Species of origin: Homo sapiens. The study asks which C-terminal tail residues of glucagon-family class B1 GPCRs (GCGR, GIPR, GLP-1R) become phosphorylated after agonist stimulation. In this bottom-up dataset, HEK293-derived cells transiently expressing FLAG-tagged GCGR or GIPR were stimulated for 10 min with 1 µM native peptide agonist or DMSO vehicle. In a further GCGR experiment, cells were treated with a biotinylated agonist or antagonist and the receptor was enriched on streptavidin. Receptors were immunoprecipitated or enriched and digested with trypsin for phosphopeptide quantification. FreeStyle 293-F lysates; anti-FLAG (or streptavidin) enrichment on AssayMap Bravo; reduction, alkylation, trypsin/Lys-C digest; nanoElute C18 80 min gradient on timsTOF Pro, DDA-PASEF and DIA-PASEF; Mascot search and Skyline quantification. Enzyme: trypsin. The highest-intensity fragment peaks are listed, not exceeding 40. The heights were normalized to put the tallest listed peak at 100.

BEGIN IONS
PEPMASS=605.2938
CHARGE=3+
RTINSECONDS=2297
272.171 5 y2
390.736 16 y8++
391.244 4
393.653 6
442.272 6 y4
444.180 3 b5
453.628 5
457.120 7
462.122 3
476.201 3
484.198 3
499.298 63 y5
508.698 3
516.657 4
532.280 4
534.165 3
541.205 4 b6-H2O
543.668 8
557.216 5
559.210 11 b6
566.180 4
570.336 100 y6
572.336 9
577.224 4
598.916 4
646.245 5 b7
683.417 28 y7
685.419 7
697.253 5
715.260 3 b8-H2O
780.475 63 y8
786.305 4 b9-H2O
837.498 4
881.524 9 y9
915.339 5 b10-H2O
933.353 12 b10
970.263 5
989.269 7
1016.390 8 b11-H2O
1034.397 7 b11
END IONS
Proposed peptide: [+57.0215]-GGGSQDSSAETPLAGGLPR
How sure: 0.70
Precursor neutral mass: 1812.860 Da